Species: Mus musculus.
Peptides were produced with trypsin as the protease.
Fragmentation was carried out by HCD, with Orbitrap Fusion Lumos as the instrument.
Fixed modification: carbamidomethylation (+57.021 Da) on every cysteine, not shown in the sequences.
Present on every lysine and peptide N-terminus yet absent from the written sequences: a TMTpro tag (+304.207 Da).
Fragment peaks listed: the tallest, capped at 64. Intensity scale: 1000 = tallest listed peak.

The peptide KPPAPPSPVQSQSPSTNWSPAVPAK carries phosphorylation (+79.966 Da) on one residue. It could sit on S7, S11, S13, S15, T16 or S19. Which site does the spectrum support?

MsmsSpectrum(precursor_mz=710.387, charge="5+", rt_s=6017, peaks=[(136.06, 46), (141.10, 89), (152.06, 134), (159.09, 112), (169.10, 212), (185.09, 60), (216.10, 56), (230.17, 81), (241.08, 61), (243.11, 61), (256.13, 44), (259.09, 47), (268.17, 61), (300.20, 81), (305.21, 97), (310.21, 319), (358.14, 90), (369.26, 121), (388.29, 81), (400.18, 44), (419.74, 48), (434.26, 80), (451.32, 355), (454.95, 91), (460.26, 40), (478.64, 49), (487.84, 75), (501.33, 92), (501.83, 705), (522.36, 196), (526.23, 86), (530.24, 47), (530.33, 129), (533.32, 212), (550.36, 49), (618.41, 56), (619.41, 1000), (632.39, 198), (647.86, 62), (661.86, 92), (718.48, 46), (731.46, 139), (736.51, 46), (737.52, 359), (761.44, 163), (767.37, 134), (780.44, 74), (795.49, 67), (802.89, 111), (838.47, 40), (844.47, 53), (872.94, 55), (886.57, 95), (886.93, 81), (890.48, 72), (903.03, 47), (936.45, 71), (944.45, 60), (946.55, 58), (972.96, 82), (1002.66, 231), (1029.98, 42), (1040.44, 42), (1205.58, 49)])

The site is S7, and the peptide is written KPPAPPS[Phospho]PVQSQSPSTNWSPAVPAK. S7 accounts for b9 2+ at 780.44 and b10 2+ at 844.47, which S11 cannot do. The site that agrees with b9 2+ at 780.44 and b10 2+ at 844.47 is S7 and not S13. With the modification on S7 there is a fit to b9 2+ at 780.44 and b10 2+ at 844.47; with it on S15 there is not.

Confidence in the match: very high
What each peak is: y1 at 451.32, y2 at 522.36, y3 at 619.41, y3 2+ at 310.21, y4 at 718.48, y6 at 886.57, b1 at 737.52, b1 2+ at 369.26, b4 at 1002.66, b4 2+ at 501.83, b5 2+ at 550.36, b9 2+ at 780.44, b10 2+ at 844.47, b9-H3PO4 2+ at 731.46, b10-H3PO4 2+ at 795.49, b12-H3PO4 2+ at 903.03, b13-H3PO4 2+ at 946.55, internal-PA-CO at 141.10, internal-PA at 169.10, internal-SP at 185.09, internal-QS at 216.10, internal-SPA at 256.13, internal-PAV at 268.17, internal-SQSP at 400.18, internal-PPAPP at 460.26, Imm-W at 159.09, tag ion at 305.21